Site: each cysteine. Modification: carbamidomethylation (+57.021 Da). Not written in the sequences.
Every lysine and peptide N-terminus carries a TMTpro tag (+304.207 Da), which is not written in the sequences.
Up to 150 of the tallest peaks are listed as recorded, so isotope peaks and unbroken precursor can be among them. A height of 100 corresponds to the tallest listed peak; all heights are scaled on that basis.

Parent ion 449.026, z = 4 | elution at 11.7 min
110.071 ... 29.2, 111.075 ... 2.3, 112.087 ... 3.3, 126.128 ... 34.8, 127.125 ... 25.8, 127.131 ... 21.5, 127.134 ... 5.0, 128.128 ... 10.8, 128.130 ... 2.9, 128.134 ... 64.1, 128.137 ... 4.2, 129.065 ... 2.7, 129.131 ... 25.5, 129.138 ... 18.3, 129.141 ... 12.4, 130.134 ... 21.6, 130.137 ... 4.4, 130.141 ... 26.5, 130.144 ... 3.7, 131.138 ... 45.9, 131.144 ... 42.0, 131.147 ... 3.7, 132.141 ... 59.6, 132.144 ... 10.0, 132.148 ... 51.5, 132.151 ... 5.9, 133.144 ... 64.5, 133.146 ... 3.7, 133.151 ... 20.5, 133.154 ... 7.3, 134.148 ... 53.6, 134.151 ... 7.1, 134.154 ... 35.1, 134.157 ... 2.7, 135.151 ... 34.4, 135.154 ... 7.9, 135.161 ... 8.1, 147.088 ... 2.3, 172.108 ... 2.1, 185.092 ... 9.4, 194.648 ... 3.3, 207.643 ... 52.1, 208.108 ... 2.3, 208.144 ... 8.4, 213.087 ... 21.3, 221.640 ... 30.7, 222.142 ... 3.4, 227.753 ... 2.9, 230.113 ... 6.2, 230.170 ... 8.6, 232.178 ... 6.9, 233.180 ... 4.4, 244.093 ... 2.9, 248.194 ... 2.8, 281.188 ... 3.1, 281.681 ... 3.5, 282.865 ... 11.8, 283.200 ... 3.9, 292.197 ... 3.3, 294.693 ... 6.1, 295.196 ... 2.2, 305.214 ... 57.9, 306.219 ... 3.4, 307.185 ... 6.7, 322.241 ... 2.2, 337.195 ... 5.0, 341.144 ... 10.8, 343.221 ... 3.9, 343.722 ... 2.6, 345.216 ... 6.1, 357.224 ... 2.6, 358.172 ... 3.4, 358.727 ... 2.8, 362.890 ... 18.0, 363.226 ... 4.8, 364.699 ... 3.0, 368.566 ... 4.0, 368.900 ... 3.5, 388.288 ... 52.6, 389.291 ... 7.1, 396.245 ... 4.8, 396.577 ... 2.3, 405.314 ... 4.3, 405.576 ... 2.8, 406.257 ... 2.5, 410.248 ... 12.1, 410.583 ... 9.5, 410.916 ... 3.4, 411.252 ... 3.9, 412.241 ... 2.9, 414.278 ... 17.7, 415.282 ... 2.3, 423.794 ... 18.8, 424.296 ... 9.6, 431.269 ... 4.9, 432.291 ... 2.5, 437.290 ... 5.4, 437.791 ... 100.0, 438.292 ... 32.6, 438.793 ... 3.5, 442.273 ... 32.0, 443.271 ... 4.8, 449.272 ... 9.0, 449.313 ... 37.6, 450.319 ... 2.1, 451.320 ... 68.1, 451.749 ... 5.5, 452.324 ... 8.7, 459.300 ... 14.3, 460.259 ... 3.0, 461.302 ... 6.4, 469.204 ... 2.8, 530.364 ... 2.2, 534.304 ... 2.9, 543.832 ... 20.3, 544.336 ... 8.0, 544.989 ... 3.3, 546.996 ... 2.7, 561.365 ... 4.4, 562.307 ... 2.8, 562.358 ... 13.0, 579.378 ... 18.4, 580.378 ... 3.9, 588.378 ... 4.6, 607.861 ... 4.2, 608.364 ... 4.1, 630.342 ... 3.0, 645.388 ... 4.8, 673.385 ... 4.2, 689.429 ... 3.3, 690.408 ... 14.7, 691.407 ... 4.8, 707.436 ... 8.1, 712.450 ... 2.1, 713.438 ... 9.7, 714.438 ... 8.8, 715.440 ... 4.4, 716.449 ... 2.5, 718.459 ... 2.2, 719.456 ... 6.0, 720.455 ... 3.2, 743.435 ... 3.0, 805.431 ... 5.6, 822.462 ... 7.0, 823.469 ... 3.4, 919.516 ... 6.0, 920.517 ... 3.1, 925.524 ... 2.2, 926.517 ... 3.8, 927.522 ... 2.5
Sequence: HKPDQQK
P(correct): 99%
Alternatives: -
Modifications: only the fixed ones
Elemental formula: C61[13C]21H136N16[15N]6O21
Calculated monoisotopic mass: 1792.0777 Da
Intensity explained: 73%
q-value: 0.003
Taxon: Homo sapiens
Measured neutral mass: 1792.075 Da
Matched peaks:
ion	m/z
imm. H	110.071
imm. H isotope	111.075
reporter ion	126.128
reporter ion	127.125
reporter ion	127.131
reporter ion	127.134
reporter ion	128.128
reporter ion	128.130
reporter ion	128.134
reporter ion	128.137
reporter ion	129.131
reporter ion	129.138
reporter ion	129.141
reporter ion	130.134
reporter ion	130.137
reporter ion	130.141
reporter ion	130.144
reporter ion	131.138
reporter ion	131.144
reporter ion	131.147
reporter ion	132.141
reporter ion	132.144
reporter ion	132.148
reporter ion	132.151
reporter ion	133.144
reporter ion	133.146
reporter ion	133.151
reporter ion	133.154
reporter ion	134.148
reporter ion	134.151
reporter ion	134.154
reporter ion	134.157
reporter ion	135.151
reporter ion	135.154
reporter ion	135.161
internal PD-CO	185.092
internal PD	213.087
b1²⁺	221.640
b1²⁺ isotope	222.142
internal DQ	244.093
y2-NH3²⁺	281.681
b2³⁺	292.197
intact tag	305.214
intact tag isotope	306.219
internal PDQ	341.144
b4³⁺	362.890
b4³⁺ isotope	363.226
b5³⁺	405.576
a1	414.278
a1 isotope	415.282
b2²⁺	437.791
b2²⁺ isotope	438.292
b2²⁺ 2nd isotope	438.793
b1	442.273
y1	451.320
y5-NH3²⁺	451.749
y1 isotope	452.324
y5²⁺	460.259
internal PDQQ	469.204
internal KP	530.364
b4²⁺	543.832
b4²⁺ isotope	544.336
y2-H2O	561.365
y2	579.378
y2 isotope	580.378
b5²⁺	607.861
b5²⁺ isotope	608.364
internal KPD	645.388
y3-H2O	689.429
y3-NH3	690.408
y3-NH3 isotope	691.407
y3	707.436
y4-NH3	805.431
y4	822.462
y4 isotope	823.469
y5	919.516
y5 isotope	920.517

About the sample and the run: The sample material stems from Homo sapiens. Conditions of this sample: material: cells. Peptides were produced with trypsin as the protease. Fragmentation type: HCD.